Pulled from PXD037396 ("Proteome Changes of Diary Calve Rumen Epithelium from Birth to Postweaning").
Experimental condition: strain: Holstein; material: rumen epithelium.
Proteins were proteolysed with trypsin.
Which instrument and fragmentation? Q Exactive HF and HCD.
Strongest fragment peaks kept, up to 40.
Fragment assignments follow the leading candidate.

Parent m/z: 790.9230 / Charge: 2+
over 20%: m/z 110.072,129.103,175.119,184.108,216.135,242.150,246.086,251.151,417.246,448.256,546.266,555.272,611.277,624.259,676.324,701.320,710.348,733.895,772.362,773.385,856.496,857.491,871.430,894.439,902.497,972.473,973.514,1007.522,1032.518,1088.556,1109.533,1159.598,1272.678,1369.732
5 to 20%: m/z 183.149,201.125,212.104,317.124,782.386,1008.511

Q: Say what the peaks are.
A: 1369.73 = y13, 733.90 = y14 2+, 1159.60 = y11, 175.12 = y1, 1088.56 = y10, 184.11 = a2, 676.32 = y6, 1272.68 = y12, 902.50 = y8, 417.25 = y3, 212.10 = b2

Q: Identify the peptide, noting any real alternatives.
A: NPPLADALLSGDLER
ID confidence: 99%
Also possible: nothing close

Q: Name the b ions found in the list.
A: b2.

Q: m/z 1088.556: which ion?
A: The peak at m/z 1088.556 is y10: the last 10 residues (DALLSGDLER), charge 1+.